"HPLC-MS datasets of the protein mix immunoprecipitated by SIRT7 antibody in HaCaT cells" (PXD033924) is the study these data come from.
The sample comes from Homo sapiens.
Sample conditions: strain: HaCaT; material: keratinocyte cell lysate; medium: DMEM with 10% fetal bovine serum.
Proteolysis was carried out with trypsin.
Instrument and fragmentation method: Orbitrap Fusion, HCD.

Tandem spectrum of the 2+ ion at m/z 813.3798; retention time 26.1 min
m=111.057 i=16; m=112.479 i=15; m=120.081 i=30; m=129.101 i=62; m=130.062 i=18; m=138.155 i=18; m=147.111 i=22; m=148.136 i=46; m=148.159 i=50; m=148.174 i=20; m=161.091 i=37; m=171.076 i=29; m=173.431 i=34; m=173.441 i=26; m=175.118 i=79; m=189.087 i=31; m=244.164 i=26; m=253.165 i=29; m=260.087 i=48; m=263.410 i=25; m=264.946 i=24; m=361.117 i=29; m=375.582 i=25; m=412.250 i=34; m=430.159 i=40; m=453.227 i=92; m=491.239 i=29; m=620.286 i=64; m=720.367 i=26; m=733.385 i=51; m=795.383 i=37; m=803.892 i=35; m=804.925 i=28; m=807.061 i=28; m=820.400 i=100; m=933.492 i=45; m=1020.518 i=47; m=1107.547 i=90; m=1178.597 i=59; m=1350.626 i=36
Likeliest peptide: TSSGDASSLSIEETNK
Assignment confidence: confident, 99%
Competing matches: none found
Precursor error: +1.4 ppm
Bond coverage: 11 of 15
Species: Homo sapiens
Residues whose order the peaks leave open: T1-S2, G4-D5, E13-N15
Fragment ions:
129.10	y1-H2O
147.11	y1
161.09	a2
171.08	b2-H2O
189.09	b2
260.09	internal SGD
430.16	b5-H2O
491.24	y4
620.29	y5
733.39	y6
820.40	y7
933.49	y8
1020.52	y9
1107.55	y10
1178.60	y11
1350.63	y13